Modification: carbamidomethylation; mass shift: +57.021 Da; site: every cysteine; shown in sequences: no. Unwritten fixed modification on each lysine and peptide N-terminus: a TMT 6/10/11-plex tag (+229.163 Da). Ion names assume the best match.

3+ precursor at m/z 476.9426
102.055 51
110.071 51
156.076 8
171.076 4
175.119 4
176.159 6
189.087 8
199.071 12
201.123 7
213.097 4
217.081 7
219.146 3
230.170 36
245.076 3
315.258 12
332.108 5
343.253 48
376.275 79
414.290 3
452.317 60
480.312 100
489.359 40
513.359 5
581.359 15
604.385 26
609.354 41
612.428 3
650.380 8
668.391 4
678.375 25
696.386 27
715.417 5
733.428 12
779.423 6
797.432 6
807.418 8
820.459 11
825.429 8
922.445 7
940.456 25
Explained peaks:
376.275 → y1 +K
489.359 → y2 +I
604.385 → y3 +D
733.428 → y4 +E
820.459 → y5 +S
343.253 → b1 +L
480.312 → b2 +H
609.354 → b3 +E
696.386 → b4 +S
825.429 → b5 +E
940.456 → b6 +D
715.417 → y4-H2O
678.375 → b4-H2O
807.418 → b5-H2O
922.445 → b6-H2O
315.258 → a1
452.317 → a2
581.359 → a3
668.391 → a4
797.432 → a5
189.087 → internal ES-CO
199.071 → internal ES-H2O
217.081 → internal ES
245.076 → internal ED
332.108 → internal SED
102.055 → imm(E)
110.071 → imm(H)
230.170 → whole tag
ID: LHESEDIK, 0.99
Precursor error: +2.4 ppm
Source protein: Protein phosphatase 1 regulatory subunit 21 (NEMVEDRAFT_v1g165225, A7S1B5)
Position in protein: 608-615
Species: Nematostella vectensis
Residues the ladder does not order: none

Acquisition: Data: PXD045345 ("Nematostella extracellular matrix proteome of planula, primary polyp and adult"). Material from Nematostella vectensis was analysed. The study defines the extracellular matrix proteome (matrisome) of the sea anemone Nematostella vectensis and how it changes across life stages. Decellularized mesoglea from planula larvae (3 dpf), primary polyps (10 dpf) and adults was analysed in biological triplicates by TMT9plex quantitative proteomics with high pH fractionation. The sample: material: decellularized mesoglea (extracellular matrix). Peptides were produced with trypsin as the protease. Instrument = Q Exactive.